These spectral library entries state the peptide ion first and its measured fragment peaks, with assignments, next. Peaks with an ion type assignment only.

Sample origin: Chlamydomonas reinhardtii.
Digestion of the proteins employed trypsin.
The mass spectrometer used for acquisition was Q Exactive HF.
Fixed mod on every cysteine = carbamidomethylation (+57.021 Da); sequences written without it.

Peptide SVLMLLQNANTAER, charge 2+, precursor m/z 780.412
175.119|7 = y1
187.108|6 = b2
242.150|3 = int. LQ
245.130|4 = int. LM
282.179|2 = b3-H2O
300.192|15 = b3
775.369|20 = y7
903.422|89 = y8
1016.513|80 = y9
1129.583|100 = y10
Probability: 99%

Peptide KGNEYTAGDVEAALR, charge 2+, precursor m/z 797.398
175.119|3 = y1
244.091|1 = int. NE
272.171|5 = a3
283.140|2 = b3-NH3
288.203|9 = y2
300.164|1 = b3
401.214|1 = a4
412.188|2 = b4-NH3
429.207|2 = b4
430.277|4 = y4
658.390|20 = y6
830.436|31 = y8
901.475|41 = y9
936.415|7 = b9
1002.520|76 = y10
1165.585|56 = y11
1465.676|53 = y14
1593.783|100 = prec
Probability: 99%

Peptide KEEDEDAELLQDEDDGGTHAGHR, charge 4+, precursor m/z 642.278
242.150|2 = int. LQ
244.093|2 = int. QD
360.101|2 = int. DED
369.200|7 = y3
440.235|13 = y4
503.219|4 = y14^3
577.296|9 = y5
631.255|5 = b5
678.336|5 = y6
746.279|15 = b6
775.367|6 = y8-NH3
792.386|32 = y8
817.318|16 = b7
907.414|23 = y9
946.363|100 = b8
1022.444|36 = y10
1059.443|66 = b9
1133.476|11 = y11-H2O
1151.483|24 = y11
1266.505|46 = y12
1376.547|71 = y13-H2O
1394.569|17 = y13
1507.649|24 = y14
Probability: 99%

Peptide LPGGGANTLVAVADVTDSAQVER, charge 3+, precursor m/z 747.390
175.122|1 = y1
187.144|2 = int. TL-CO
197.128|2 = int. TL-H2O
201.125|2 = int. VT
211.145|2 = b2
215.138|2 = int. TL
286.140|2 = int. VAD
299.170|3 = int. AQV
602.315|11 = y5
650.321|12 = b8-H2O
668.339|11 = b8
689.360|22 = y6
730.380|10 = y14^2
781.413|25 = b9
804.394|16 = y7
880.489|12 = b10
905.432|100 = y8
951.518|22 = b11
1119.531|40 = y10
1190.545|39 = y11
Probability: 99%

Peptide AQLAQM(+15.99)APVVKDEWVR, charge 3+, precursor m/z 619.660
175.119|31 = y1
200.103|60 = b2
313.187|16 = b3
443.237|75 = y3-NH3
589.303|33 = y4
704.333|44 = y5
832.430|100 = y6
931.504|69 = y7
1030.559|64 = y8
1127.621|87 = y9
1198.667|84 = y10
Probability: 99%